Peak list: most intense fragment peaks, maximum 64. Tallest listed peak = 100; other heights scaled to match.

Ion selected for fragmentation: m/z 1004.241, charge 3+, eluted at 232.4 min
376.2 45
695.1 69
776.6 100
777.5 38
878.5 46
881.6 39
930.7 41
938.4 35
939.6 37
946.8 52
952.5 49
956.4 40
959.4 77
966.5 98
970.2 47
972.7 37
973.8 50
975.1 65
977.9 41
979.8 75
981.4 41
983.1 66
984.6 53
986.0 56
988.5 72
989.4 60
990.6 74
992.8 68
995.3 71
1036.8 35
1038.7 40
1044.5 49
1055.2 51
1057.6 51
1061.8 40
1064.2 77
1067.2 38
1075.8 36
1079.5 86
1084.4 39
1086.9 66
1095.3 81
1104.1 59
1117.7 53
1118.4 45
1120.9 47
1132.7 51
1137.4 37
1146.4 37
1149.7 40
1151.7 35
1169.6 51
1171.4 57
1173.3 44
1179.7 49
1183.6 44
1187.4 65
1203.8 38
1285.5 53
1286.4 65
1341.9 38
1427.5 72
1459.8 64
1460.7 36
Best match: (tmt)-VIVETLFK(tmt)YPITQC(cam)LAAPAVYR
Certainty: 0.99
Mods: a TMT 6/10/11-plex tag on the N-terminus, a TMT 6/10/11-plex tag on K8 and carbamidomethylation on C14; Molecular formula: C136[13C]8H230N30[15N]2O35S; Intensity explained: 22%; Bonds covered: 11 of 21; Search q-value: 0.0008; Protein: medium-chain acyl-CoA ligase (Acsm1, A0A0G2K125); Measured neutral mass: 3009.701 Da
Fragment matches:
376.2 45 unknown
695.1 69 b8++
776.6 100 b9++
777.5 38 unknown
878.5 46 unknown
881.6 39 b11++
930.7 41 unknown
938.4 35 unknown
939.6 37 unknown
946.8 52 unknown
952.5 49 unknown
956.4 40 unknown
959.4 77 unknown
966.5 98 unknown
970.2 47 unknown
972.7 37 unknown
973.8 50 unknown
975.1 65 unknown
977.9 41 unknown
979.8 75 unknown
981.4 41 unknown
983.1 66 unknown
984.6 53 unknown
986.0 56 unknown
988.5 72 unknown
989.4 60 unknown
990.6 74 y15++
992.8 68 unknown
995.3 71 unknown
1036.8 35 unknown
1038.7 40 unknown
1044.5 49 unknown
1055.2 51 unknown
1057.6 51 unknown
1061.8 40 unknown
1064.2 77 y16++
1067.2 38 unknown
1075.8 36 unknown
1079.5 86 unknown
1084.4 39 unknown
1086.9 66 unknown
1095.3 81 unknown
1104.1 59 unknown
1117.7 53 unknown
1118.4 45 unknown
1120.9 47 y17++
1132.7 51 b15++
1137.4 37 unknown
1146.4 37 unknown
1149.7 40 unknown
1151.7 35 unknown
1169.6 51 unknown
1171.4 57 y18++
1173.3 44 unknown
1179.7 49 unknown
1183.6 44 unknown
1187.4 65 unknown
1203.8 38 b17++
1285.5 53 y20++
1286.4 65 unknown
1341.9 38 y21++
1427.5 72 unknown
1459.8 64 y13+
1460.7 36 y13+ iso1

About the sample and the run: Organism(s): Rattus norvegicus. The sample: strain: Han Wistar (RjHan:WI); time: 12 weeks on diet; diet: CDAA and CSAA animals mixed in one TMT plex. Digestion: trypsin. Fragment spectra were generated by CID and measured on Orbitrap Fusion Lumos. Fragments were measured at unit resolution, so match them within 0.5 m/z.